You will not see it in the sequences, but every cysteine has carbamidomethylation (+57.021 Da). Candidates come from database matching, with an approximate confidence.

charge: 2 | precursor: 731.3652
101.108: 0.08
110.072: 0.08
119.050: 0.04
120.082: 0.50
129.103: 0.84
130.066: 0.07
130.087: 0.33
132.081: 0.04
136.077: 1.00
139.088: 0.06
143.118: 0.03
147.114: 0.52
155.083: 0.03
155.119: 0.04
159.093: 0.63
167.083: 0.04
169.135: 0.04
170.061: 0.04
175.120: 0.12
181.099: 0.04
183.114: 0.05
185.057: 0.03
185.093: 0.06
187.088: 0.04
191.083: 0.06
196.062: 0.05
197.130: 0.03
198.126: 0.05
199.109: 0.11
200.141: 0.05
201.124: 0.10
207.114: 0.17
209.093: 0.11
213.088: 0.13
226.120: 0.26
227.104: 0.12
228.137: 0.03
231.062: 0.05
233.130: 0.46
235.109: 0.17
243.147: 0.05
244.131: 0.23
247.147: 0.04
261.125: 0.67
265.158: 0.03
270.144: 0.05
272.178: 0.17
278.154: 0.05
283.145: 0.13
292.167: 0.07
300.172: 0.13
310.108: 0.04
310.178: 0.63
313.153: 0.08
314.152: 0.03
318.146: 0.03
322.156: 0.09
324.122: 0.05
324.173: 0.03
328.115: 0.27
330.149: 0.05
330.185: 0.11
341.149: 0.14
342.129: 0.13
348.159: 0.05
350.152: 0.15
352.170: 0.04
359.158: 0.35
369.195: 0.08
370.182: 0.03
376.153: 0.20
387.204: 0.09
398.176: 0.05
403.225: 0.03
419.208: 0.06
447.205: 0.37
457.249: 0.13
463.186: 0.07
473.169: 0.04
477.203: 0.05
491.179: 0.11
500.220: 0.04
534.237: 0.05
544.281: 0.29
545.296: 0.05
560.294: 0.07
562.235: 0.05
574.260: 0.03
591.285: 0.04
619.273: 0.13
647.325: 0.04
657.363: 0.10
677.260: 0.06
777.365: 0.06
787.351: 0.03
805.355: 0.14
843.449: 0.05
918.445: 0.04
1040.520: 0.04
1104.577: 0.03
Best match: KDDPYWISFYK, high, 99%
Mods: none; Calculated monoisotopic mass: 1460.6976 Da; Error: +12.5 ppm; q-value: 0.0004; Observed mass: 1460.716 Da
Peaks accounted for: 101.108 a1+ | 120.082 imm. F | 129.103 y1-H2O+ | 130.087 y1-NH3+ | 136.077 imm. Y | 147.114 y1+ | 159.093 imm. W | 183.114 internal IS-H2O | 185.093 internal DP-CO | 201.124 internal IS | 207.114 internal SF-CO | 213.088 internal DP | 226.120 b2-H2O+ | 227.104 b2-NH3+ | 231.062 internal DD | 233.130 internal PY-CO | 235.109 internal SF | 244.131 b2+ | 261.125 internal PY | 272.178 internal WI-CO | 292.167 y2-H2O+ | 300.172 internal WI | 310.178 y2+ | 322.156 internal YW-CO | 328.115 internal DDP | 341.149 b3-H2O+ | 342.129 b3-NH3+ | 350.152 internal YW | 359.158 b3+ | 369.195 internal WIS-H2O | 376.153 internal DPY | 387.204 internal WIS | 398.176 internal SFY | 447.205 internal PYW | 457.249 y3+ | 491.179 internal DDPY | 544.281 y4+ | 560.294 internal PYWI | 562.235 internal DPYW | 591.285 a5+ | 619.273 b5+ | 647.325 internal PYWIS | 657.363 y5+ | 777.365 a6+ | 787.351 b6-H2O+ | 805.355 b6+ | 843.449 y6+ | 918.445 b7+

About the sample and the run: The study covers Rattus norvegicus and Clonorchis sinensis. Proteome characterisation of adult Clonorchis sinensis liver flukes, a carcinogenic parasite, to find excretory-secretory products, tegument proteins and outer surface proteins. Three fractions were each analysed once: 6-h culture supernatant, sequentially extracted tegument, and surface-biotinylated proteins purified by streptavidin. The enzyme used for digestion was trypsin. Instrument of acquisition: LTQ Orbitrap Elite.